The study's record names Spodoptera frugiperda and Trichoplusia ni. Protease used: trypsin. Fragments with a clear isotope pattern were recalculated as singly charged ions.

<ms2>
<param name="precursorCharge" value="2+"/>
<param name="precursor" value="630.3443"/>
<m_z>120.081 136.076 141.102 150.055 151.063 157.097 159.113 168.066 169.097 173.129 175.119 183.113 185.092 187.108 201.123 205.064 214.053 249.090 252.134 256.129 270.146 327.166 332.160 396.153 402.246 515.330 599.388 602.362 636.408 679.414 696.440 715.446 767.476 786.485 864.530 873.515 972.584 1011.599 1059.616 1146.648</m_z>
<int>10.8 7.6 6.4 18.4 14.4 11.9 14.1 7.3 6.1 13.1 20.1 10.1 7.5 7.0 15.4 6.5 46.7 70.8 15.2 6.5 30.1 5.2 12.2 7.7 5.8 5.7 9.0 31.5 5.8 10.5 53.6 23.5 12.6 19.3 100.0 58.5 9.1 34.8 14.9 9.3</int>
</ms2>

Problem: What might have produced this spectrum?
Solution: TM[Oxidation]FPAPPLTLR
Probability correct: 0.99
Next best: n/a

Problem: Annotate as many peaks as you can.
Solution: 175.119 y_1 | 599.388 y_5 | 696.440 y_6 | 767.476 y_7 | 864.530 y_8 | 1011.599 y_9 | 249.090 b_2 | 679.414 y_6-NH3 | 185.092 b_2-CH4SO | 332.160 b_3-CH4SO | 141.102 internal PA-CO | 169.097 internal PA | 120.081 imm. F

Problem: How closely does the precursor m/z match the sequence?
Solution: The expected m/z is 630.3445, making the error -0.3 ppm.

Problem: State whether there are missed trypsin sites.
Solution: The peptide contains none.

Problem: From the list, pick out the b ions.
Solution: b2.

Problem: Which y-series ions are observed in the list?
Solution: y1, y5, y6, y7, y8 and y9.